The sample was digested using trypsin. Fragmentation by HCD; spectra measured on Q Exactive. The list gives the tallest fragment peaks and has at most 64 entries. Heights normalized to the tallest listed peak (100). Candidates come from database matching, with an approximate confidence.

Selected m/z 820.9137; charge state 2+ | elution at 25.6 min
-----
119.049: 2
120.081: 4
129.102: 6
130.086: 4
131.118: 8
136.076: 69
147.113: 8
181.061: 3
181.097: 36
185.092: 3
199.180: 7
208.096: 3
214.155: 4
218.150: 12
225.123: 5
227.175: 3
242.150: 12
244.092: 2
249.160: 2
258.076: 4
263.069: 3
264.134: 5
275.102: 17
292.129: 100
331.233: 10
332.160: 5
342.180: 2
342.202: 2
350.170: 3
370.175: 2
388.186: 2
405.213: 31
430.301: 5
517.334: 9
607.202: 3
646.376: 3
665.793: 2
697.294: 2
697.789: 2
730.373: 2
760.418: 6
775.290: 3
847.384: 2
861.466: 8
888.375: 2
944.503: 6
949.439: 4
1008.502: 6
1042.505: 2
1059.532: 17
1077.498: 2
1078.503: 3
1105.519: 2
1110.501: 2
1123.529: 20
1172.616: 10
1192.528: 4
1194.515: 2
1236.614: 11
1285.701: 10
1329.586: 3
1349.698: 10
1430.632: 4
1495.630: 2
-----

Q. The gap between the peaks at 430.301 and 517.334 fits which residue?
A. The step is 87.033; serine (S) has residue mass 87.032 and matches it.

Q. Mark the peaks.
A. y(1)-H2O at 129.10 | y(1)-NH3 at 130.09 | imm Y at 136.08 | y(1) at 147.11 | internal LI-CO at 199.18 | internal QL-CO at 214.16 | y(2) at 218.15 | internal LI at 227.18 | internal QL at 242.15 | internal NE at 244.09 | internal DM[Oxidation] at 263.07 | a(2) at 264.13 | b(2)-NH3 at 275.10 | b(2) at 292.13 | y(3) at 331.23 | internal LID at 342.20 | b(3)-NH3 at 388.19 | b(3) at 405.21 | y(4) at 430.30 | y(5) at 517.33 | y(6) at 646.38 | y(13)-H2O²⁺ at 730.37 | y(7) at 760.42 | y(8) at 861.47 | y(9)-CH4SO at 944.50 | y(9) at 1008.50 | y(10)-CH4SO at 1059.53 | y(10)-H2O at 1105.52 | y(10) at 1123.53 | y(11)-CH4SO at 1172.62 | y(11) at 1236.61 | y(12)-CH4SO at 1285.70 | y(12) at 1349.70

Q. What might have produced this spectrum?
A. YQLIDM[Oxidation]TNESVLAK [99%]